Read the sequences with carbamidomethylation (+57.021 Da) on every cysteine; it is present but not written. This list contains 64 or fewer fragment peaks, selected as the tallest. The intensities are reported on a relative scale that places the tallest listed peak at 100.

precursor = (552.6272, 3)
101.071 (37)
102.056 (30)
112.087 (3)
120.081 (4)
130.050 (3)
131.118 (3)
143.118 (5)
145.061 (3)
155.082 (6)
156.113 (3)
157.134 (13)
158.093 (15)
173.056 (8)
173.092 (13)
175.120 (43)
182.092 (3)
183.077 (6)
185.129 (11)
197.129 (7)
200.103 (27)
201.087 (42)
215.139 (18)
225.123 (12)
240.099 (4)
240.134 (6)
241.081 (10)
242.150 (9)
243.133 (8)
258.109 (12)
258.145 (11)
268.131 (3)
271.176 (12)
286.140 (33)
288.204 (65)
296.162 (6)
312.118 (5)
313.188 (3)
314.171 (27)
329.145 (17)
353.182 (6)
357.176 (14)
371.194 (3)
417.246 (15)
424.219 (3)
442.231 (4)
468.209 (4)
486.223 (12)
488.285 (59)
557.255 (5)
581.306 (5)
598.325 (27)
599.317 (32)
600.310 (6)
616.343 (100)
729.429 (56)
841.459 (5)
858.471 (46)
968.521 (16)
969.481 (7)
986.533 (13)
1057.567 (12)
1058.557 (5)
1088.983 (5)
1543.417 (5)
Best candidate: DGLAELAQEIQAELR (confidence 99%)
Mods: none
Formula: C70H118N20O26
Precursor mass error: +4.3 ppm
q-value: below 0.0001
Protein match: Glycine--tRNA ligase (glyQS, A0AA87NR43)
Observed mass: 1654.860 Da
Order not shown by the fragments: D1-G2
Interpreted peaks:
* 101.07 = Imm-Q
* 102.06 = Imm-E
* 112.09 = Imm-R-NH3
* 145.06 = a_2
* 157.13 = internal LA-CO
* 158.09 = y_1-NH3
* 173.06 = b_2
* 173.09 = internal AE-CO
* 175.12 = y_1
* 183.08 = internal AE-H2O
* 185.13 = internal LA
* 200.10 = internal AQ
* 201.09 = internal AE
* 215.14 = internal EL-CO
* 225.12 = internal EL-H2O
* 240.10 = internal QE-H2O
* 242.15 = internal IQ
* 243.13 = internal EL
* 258.11 = internal QE
* 258.15 = a_3
* 268.13 = b_3-H2O
* 271.18 = y_2-NH3
* 286.14 = b_3
* 288.20 = y_2
* 296.16 = internal LAE-H2O
* 313.19 = internal LAQ
* 314.17 = internal LAE
* 329.15 = internal AQE
* 353.18 = internal QEI-H2O
* 357.18 = b_4
* 371.19 = internal QEI
* 417.25 = y_3
* 442.23 = internal ELAQ
* 468.21 = b_5-H2O
* 486.22 = b_5
* 488.29 = y_4
* 599.32 = y_5-NH3
* 616.34 = y_5
* 729.43 = y_6
* 858.47 = y_7
* 968.52 = y_8-H2O
* 986.53 = y_8
* 1057.57 = y_9

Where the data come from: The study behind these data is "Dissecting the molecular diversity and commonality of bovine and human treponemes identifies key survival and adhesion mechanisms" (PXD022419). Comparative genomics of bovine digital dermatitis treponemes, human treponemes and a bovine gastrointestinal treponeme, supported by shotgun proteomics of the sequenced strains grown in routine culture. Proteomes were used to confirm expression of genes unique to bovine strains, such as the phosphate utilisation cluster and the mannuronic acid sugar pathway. The sample: material: cell pellet. Cleaved with trypsin. What were the spectra measured on? Q Exactive.